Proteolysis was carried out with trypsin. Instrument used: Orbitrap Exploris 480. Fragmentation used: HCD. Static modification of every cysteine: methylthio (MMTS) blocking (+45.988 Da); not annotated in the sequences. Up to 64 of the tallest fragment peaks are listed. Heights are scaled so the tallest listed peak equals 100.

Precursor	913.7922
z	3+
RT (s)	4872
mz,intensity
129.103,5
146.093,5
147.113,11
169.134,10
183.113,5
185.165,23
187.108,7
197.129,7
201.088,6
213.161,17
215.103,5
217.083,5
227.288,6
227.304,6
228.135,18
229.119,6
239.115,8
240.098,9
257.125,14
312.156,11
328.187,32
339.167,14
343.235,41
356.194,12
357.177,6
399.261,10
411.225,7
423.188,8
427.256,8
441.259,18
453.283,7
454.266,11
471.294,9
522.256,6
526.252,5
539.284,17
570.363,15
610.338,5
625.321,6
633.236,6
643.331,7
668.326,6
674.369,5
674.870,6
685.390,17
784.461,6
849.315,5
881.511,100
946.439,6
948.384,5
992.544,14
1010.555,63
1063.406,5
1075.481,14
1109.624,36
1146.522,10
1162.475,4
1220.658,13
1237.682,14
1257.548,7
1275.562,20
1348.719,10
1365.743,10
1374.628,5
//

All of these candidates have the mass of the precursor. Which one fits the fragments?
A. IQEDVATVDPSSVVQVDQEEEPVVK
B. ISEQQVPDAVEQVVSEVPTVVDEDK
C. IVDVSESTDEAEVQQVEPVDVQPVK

IVDVSESTDEAEVQQVEPVDVQPVK, labeled C. Matched b and y ions stand at 1 for A, 1 for B and 21 for C.

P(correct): 0.99
Labelled peaks: y1+ 147.11, y3+ 343.24, y4+ 471.29, y5+ 570.36, y6+ 685.39, y7+ 784.46, y8+ 881.51, y8++ 441.26, y9+ 1010.56, y10+ 1109.62, y11+ 1237.68, y12+ 1365.74, b2+ 213.16, b3+ 328.19, b4+ 427.26, b6+ 643.33, b9+ 946.44, b10+ 1075.48, b11+ 1146.52, b12+ 1275.56, b13+ 1374.63, y1-H2O+ 129.10, y4-H2O+ 453.28, y4-NH3+ 454.27, y9-H2O+ 992.54, y11-NH3+ 1220.66, y11-H2O++ 610.34, y12-NH3+ 1348.72, y12-H2O++ 674.37, b6-H2O+ 625.32, b12-H2O+ 1257.55, a2+ 185.17, a4+ 399.26, internal-PV-CO 169.13, internal-VS 187.11, internal-PV 197.13, internal-EA 201.09, internal-VD 215.10, internal-SE 217.08, internal-VQ 228.14, internal-EV 229.12, internal-QQ 257.13, internal-PVD 312.16, internal-EVQ-H2O 339.17, internal-VQQ 356.19, internal-EVQ 357.18, internal-PVDV 411.23, internal-PVDVQ 539.28, y12-H2O++ 13C 674.87